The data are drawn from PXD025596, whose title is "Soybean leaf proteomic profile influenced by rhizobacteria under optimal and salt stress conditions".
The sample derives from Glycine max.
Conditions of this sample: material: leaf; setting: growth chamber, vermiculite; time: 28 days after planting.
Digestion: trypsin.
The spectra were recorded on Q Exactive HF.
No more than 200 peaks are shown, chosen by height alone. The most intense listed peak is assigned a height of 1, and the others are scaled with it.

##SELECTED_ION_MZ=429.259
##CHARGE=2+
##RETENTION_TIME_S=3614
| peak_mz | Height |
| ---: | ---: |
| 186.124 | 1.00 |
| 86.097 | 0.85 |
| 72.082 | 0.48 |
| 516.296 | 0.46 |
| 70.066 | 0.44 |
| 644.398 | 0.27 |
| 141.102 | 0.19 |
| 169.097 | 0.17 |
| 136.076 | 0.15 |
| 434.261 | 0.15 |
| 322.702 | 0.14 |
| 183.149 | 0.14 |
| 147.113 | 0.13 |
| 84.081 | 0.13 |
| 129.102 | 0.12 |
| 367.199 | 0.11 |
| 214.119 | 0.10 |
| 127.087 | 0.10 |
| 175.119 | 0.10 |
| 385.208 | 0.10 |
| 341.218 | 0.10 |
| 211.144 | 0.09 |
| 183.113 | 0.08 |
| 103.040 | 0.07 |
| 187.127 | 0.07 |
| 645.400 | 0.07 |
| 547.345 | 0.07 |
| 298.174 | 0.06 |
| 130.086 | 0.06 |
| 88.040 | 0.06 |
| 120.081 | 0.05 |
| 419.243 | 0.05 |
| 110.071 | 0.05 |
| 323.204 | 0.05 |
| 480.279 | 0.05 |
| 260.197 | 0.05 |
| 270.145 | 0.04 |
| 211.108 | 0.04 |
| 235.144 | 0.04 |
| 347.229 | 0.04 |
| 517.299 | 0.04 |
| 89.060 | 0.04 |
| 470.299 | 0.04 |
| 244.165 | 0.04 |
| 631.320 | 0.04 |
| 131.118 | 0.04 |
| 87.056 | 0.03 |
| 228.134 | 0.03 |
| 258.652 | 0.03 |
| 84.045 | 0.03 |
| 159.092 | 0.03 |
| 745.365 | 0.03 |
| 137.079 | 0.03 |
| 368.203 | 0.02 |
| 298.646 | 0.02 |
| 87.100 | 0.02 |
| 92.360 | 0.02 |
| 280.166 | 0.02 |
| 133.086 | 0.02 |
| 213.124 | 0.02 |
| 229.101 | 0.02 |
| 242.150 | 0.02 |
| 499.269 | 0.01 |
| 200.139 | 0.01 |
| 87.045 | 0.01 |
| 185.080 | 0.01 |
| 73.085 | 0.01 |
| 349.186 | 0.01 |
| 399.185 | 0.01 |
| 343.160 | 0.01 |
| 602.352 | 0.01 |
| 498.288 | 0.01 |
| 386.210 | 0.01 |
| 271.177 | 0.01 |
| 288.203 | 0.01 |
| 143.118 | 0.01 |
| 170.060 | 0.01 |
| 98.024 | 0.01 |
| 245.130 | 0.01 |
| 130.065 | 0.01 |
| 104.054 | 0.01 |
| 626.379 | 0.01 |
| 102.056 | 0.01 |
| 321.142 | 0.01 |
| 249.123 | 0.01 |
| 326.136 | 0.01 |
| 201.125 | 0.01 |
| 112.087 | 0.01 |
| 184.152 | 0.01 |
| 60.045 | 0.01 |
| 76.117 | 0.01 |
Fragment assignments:
147.113 y1 +K
260.197 y2 +I
347.229 y3 +S
434.261 y4 +S
547.345 y5 +L
644.398 y6 +P
322.702 y6++
214.119 b2 +NV
129.102 y1-H2O
130.086 y1-NH3
87.056 a1
186.124 a2
183.113 internal LS-H2O
183.149 internal PL-CO
201.125 internal LS
211.144 internal PL
280.166 internal PLS-H2O
298.174 internal PLS
385.208 internal PLSS
498.288 internal PLSSI
60.045 Imm-S
70.066 Imm-P
72.082 Imm-V
84.081 Imm-K-NH3
86.097 Imm-L/I
73.085 Imm-V iso1
87.100 Imm-L/I iso1
184.152 internal PL-CO iso1
187.127 a2 iso1
323.204 y6++ iso1
386.210 internal PLSS iso1
645.400 y6 iso1
Leading candidate: NVPLSSIK
Estimated confidence: 99%
Intensity explained: 65% | Backbone bonds with an ion: 6 of 7 | Order not fixed by the main ion series: N1-V2
Probably co-isolated: LNDPMIR, charge 2, m/z 429.73; its peaks: y1 175.119, b2 228.134, y2 288.203, b3 343.160, y3 419.243, y4 516.296, y5 631.320, y6 745.365